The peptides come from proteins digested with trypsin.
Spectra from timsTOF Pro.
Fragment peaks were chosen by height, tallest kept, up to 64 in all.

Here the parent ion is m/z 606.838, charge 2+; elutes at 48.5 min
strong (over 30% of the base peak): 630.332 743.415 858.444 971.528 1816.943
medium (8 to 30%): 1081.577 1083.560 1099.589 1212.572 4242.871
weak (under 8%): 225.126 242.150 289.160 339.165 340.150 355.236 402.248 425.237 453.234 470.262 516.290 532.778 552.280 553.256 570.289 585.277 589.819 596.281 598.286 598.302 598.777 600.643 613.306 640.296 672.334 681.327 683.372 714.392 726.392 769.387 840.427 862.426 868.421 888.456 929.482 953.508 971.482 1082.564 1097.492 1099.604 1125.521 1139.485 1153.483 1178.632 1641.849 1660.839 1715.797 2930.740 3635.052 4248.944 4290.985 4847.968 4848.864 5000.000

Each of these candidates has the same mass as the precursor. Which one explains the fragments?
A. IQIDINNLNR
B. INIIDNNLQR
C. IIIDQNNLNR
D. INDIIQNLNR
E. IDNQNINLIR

A, which is IQIDINNLNR. The counts of b and y ions that match are 11 for A, 2 for B, 5 for C, 4 for D and 1 for E.

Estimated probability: 0.99
Identified fragments:
ion	m/z
y2 +NR	289.160
y3 +L	402.248
y4 +N	516.290
y5 +N	630.332
y6 +I	743.415
y7 +D	858.444
y8 +I	971.528
y9 +Q	1099.589
b2 +IQ	242.150
b3 +I	355.236
b4 +D	470.262
y5-NH3	613.306
y6-NH3	726.392
y7-H2O	840.427
y8-H2O	953.508
y9-H2O	1081.577
y9-NH3	1082.564
b2-NH3	225.126
b4-NH3	453.234